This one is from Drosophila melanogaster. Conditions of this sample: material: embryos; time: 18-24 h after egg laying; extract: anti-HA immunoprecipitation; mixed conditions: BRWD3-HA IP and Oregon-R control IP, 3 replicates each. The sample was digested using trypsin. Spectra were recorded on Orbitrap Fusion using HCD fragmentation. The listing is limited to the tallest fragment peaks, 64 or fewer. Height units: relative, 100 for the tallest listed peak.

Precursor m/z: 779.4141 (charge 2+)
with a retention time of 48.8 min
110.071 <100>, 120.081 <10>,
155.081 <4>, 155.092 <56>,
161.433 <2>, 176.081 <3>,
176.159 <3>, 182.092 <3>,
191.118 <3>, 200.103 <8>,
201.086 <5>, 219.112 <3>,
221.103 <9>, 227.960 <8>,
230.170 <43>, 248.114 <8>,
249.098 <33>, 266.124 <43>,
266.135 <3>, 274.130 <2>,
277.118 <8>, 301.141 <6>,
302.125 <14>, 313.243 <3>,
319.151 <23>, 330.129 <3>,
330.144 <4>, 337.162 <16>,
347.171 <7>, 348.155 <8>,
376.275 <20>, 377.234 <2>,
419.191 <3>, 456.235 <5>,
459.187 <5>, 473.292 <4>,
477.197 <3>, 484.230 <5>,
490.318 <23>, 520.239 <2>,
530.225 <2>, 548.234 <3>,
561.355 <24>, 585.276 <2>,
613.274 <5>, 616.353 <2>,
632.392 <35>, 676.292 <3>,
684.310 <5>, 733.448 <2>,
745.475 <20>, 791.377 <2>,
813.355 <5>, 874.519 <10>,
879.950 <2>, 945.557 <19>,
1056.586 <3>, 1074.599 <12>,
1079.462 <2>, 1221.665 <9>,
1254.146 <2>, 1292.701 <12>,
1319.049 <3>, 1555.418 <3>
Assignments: 376.275: y1 +K(+229.16), 490.318: y2 +N, 561.355: y3 +A, 632.392: y4 +A, 745.475: y5 +I, 874.519: y6 +E, 945.557: y7 +A, 1074.599: y8 +E, 1221.665: y9 +F, 1292.701: y10 +A, 266.124: b2 +HQ, 337.162: b3 +A, 484.230: b4 +F, 613.274: b5 +E, 684.310: b6 +A, 813.355: b7 +E, 473.292: y2-NH3, 1056.586: y8-H2O, 248.114: b2-H2O, 249.098: b2-NH3, 319.151: b3-H2O, 456.235: a4, 585.276: a5, 191.118: int(AF-CO), 200.103: int(QA), 201.086: int(EA), 219.112: int(AF), 277.118: int(FE), 330.129: int(EAE), 330.144: int(AFE-H2O), 347.171: int(QAF), 348.155: int(AFE), 419.191: int(AFEA), 477.197: int(FEAE), 110.071: immonium H, 120.081: immonium F, 230.170: intact tag
Proposed peptide: HQAFEAEIAANK(+229.16)
Assignment confidence: 99%
Could also be: none close
Modified residues: a TMT 6/10/11-plex tag on K12 | Elemental formula: C66[13C]4H109N18[15N]O21 | Precursor mass error: -0.9 ppm | Share of listed intensity explained: 78% | Backbone bonds with an ion: 10 of 11 | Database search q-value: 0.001 | Observed mass: 1556.814 Da